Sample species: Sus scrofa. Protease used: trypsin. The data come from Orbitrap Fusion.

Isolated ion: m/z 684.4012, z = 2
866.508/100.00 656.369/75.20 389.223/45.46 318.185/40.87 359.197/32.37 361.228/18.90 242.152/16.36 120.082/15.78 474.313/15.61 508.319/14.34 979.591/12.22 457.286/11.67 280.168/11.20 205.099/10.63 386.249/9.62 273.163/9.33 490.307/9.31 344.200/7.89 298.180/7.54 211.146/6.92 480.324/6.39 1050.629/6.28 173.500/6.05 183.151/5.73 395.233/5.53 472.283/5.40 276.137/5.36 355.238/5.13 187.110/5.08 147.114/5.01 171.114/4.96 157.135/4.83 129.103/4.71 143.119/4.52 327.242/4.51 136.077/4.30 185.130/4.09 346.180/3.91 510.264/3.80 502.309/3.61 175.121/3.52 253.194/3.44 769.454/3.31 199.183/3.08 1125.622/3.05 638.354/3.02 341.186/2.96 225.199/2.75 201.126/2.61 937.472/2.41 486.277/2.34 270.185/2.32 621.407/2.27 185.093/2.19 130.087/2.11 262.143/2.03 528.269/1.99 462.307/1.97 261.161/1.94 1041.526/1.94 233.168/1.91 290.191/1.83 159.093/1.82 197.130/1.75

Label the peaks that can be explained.
147.114 is y(1) | 262.143 is y(2) | 359.197 is y(3) | 472.283 is y(4) | 656.369 is y(6) | 769.454 is y(7) | 866.508 is y(8) | 979.591 is y(9) | 1050.629 is y(10) | 205.099 is b(2) | 318.185 is b(3) | 389.223 is b(4) | 502.309 is b(5) | 129.103 is y(1)-H2O | 130.087 is y(1)-NH3 | 341.186 is y(3)-H2O | 638.354 is y(6)-H2O | 290.191 is a(3) | 361.228 is a(4) | 474.313 is a(5) | 143.119 is int. GL-CO | 157.135 is int. LA-CO | 171.114 is int. GL | 183.151 is int. IP-CO | 185.093 is int. PS | 185.130 is int. LA | 201.126 is int. SL | 211.146 is int. IP | 242.152 is int. GLA | 280.168 is int. IPS-H2O | 298.180 is int. IPS | 355.238 is int. GLAI | 395.233 is int. PIPS | 508.319 is int. PIPSL | 510.264 is int. PSLPD | 120.082 is imm. F

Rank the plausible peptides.
* FGLAIPIPSLPDK (confident, 99%)

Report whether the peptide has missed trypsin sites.
Count: 0.

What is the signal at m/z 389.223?
Peak m/z 389.223 -> b(4): the first 4 residues (FGLA), charge 1+.

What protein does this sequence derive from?
Sorting nexin 9 (A0A8D1LQ44), residues 413 to 425 (other genes whose proteins hold it: 9).

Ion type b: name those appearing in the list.
b2, b3, b4 and b5.